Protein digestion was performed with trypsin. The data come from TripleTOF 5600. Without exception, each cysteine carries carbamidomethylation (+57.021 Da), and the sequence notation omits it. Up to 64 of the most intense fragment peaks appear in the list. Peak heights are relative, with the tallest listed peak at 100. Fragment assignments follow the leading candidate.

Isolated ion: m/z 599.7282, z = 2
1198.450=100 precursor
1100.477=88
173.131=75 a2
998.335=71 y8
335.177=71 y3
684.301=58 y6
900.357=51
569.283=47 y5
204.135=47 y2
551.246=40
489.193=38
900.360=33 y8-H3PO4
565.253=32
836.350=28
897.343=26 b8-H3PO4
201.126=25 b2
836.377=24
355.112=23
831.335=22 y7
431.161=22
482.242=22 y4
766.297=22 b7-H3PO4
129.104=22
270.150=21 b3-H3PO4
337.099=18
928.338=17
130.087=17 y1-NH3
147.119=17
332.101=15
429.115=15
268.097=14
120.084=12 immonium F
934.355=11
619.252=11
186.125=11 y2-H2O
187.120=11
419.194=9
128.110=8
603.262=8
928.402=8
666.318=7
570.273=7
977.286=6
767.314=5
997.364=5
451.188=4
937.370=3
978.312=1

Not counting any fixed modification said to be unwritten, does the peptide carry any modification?
Yes, the peptide is modified: phosphorylation on S3 and oxidation on M4.

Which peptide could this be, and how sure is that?
SLS[Phospho]M[Oxidation]DSFMGK (prob. 99%)

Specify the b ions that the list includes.
b2.

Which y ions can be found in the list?
y2, y3, y4, y5, y6, y7 and y8.

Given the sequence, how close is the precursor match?
The mass error is -2.4 ppm, as the calculated m/z is 599.7296.

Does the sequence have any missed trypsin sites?
It has none.